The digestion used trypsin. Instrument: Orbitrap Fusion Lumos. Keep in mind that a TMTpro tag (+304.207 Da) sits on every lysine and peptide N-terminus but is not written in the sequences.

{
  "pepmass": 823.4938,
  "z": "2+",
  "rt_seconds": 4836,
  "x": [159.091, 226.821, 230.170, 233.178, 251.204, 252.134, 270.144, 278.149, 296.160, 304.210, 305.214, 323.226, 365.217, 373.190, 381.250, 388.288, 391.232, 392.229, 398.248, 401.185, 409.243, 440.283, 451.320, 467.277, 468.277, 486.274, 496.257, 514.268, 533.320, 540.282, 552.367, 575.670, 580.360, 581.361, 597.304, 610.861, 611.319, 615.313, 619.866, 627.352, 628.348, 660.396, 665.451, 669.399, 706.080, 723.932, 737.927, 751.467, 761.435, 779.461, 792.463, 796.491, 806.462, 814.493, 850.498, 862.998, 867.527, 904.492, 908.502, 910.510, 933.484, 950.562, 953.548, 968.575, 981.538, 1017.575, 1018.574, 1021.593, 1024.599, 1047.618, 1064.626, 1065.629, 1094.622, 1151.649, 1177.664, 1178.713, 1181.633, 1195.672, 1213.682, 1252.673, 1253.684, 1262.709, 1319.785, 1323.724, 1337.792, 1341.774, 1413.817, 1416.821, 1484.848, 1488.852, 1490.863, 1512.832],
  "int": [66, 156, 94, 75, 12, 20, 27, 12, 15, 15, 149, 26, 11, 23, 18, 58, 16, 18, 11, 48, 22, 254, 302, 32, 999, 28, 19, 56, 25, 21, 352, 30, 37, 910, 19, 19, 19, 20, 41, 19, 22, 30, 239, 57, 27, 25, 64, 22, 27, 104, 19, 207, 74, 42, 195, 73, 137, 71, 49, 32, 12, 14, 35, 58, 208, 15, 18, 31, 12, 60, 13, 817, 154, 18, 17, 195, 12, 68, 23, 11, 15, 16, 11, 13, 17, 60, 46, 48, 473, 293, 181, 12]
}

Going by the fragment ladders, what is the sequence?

The precursor sits at m/z 823.4938 with charge 2+, so the neutral mass is 1644.973 Da.

Reading the y ions from the C-terminus, with water plus a proton (19.018) as the start:
y1 451.320: +432.302 = K(+304.21)
y2 552.367: +101.047 = T
y3 665.451: +113.084 = L/I
y4 796.491: +131.040 = M
y5 867.527: +71.036 = A
y6 968.575: +101.048 = T
y7 1065.629: +97.054 = P
y8 1178.713: +113.084 = L/I
What remains between the final y ion and the whole peptide (MH+)? 467.27 = Y with the terminal +304.21

The b series goes from the N-terminus, and its starting value is a proton (1.007):
b1 468.277: +467.270 = Y with the terminal +304.21
b2 581.361: +113.084 = L/I
b4 779.461: +198.100 = a gap that could be P + T
b5 850.498: +71.037 = A
b6 981.538: +131.040 = M
b7 1094.622: +113.084 = L/I
b8 1195.672: +101.050 = T
Final b -> MH+ less water: 432.30 = K(+304.21)

The peptide assignment is YLPTAMLTK, for which the calculated mass is 1644.977 Da. The ladders do not distinguish L from I.

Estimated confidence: 99%
Assigned peaks:
mz,ion
468.28,b1
581.36,b2
1065.63,y7
552.37,y2
451.32,y1
440.28,a1
665.45,y3
981.54,b6
796.49,y4
1178.71,y8
850.50,b5
1094.62,b7
305.21,intact tag
867.53,y5
779.46,b4
1195.67,b8
1047.62,y7-H2O
968.58,y6
514.27,internal PTAML
401.19,internal PTAM
814.49,parent-H2O^2
953.55,a6
270.14,internal PTA
533.32,y7^2
751.47,a4
615.31,internal PTAMLT
252.13,internal PTA-H2O
1177.66,b8-H2O
950.56,y6-H2O